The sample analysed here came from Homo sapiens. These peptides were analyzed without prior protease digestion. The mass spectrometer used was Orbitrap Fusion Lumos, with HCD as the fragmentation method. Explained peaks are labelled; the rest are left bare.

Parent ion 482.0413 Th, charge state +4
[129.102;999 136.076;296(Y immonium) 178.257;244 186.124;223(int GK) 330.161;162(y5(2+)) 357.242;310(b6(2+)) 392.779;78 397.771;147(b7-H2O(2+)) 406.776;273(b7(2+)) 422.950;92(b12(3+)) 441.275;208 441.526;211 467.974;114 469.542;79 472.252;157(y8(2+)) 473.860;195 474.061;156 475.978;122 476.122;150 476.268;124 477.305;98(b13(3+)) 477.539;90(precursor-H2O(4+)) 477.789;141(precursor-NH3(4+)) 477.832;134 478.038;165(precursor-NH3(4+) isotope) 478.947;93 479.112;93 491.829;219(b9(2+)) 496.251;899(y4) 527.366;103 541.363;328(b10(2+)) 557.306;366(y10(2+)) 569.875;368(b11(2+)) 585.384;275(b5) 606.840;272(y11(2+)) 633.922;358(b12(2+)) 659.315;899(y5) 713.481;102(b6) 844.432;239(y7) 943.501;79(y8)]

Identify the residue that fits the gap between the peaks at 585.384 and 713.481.
With a residue mass of 128.095, lysine (K) matches the gap of 128.097.

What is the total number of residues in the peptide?
17 residues.

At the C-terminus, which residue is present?
Tyrosine (Y)

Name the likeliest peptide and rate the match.
1. AKRTKKVGIVGKYGTRY, high, 99%

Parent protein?
Large ribosomal subunit protein eL43 (RPL37A, P61513), residues 2 to 18.

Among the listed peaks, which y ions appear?
y4, y5, y7, y8, y10 and y11.

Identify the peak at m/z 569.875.
Identity of m/z 569.875: b11(2+) - the first 11 residues (AKRTKKVGIVG), charge 2+.